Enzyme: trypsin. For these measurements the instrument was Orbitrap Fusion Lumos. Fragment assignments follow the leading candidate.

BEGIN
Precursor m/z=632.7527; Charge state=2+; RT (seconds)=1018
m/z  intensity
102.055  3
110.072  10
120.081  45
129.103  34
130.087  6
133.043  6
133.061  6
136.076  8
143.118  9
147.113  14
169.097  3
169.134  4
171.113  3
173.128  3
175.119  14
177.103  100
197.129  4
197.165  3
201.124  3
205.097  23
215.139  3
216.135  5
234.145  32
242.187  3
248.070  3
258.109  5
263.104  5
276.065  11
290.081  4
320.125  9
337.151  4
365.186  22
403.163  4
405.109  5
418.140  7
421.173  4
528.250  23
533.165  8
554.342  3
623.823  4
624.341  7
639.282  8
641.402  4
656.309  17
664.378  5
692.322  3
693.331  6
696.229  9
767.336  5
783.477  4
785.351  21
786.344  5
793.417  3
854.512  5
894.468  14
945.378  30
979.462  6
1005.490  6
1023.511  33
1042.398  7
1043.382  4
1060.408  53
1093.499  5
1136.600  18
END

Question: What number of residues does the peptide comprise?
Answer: Residues: 10.

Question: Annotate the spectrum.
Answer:
ion	m/z
y1	147.113
y2	234.145
y3	365.186
y4	528.250
y5	656.309
y6	785.351
y7	945.378
y8	1060.408
b2	205.097
b3	320.125
y1-H2O	129.103
y1-NH3	130.087
y2-H2O	216.135
y5-NH3	639.282
y6-H2O	767.336
y8-H2O	1042.398
y8-NH3	1043.382
a2	177.103
int. DC[+57.0215]-CO	248.070
int. EQ	258.109
int. FD	263.104
int. DC[+57.0215]	276.065
int. C[+57.0215]E	290.081
int. EQY-H2O	403.163
int. DC[+57.0215]E	405.109
int. C[+57.0215]EQ	418.140
int. EQY	421.173
int. DC[+57.0215]EQ	533.165
imm. E	102.055
imm. F	120.081
imm. C(cam)	133.043
imm. Y	136.076

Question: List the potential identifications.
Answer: GFDC[+57.0215]EQYMSK (confidence 0.99)

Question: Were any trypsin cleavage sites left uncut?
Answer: Zero.

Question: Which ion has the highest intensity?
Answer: Assignment for m/z 177.103: a2, i.e. the first 2 residues (GF), charge 1+, minus CO.